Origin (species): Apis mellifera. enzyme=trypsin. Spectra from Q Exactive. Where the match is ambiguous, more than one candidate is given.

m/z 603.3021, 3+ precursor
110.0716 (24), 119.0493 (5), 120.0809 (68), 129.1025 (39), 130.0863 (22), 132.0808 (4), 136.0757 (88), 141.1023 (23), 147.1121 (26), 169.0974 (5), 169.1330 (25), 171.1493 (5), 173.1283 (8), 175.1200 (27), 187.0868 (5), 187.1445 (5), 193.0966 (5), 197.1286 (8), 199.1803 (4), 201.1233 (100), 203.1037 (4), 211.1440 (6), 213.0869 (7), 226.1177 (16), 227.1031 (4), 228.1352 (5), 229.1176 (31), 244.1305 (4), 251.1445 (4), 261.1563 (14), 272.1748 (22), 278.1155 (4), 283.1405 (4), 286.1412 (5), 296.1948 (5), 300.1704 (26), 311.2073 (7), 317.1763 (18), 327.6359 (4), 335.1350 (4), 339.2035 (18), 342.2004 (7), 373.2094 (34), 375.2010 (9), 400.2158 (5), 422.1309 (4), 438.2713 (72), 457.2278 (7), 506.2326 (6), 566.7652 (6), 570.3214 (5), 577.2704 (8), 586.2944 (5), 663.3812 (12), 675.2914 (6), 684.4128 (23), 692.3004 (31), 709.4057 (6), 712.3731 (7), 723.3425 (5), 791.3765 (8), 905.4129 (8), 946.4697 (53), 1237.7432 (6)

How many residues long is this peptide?
16 residues.

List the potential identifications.
DILDLLGYNVDAMNNK
Conf.: 99%

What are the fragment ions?
y(1) (147.1121); y(2) (261.1563); y(3) (375.2010); y(4) (506.2326); y(5) (577.2704); y(6) (692.3004); y(7) (791.3765); y(8) (905.4129); b(2) (229.1176); b(3) (342.2004); b(4) (457.2278); b(5) (570.3214); y(1)-H2O (129.1025); y(1)-NH3 (130.0863); y(2)-NH3 (244.1305); a(2) (201.1233); int VDA (286.1412); int GYN (335.1350); imm. Y (136.0757)

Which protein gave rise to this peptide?
Protein transport protein Sec31A (LOC409968, A0A7M7GQS4), residues 474 to 489.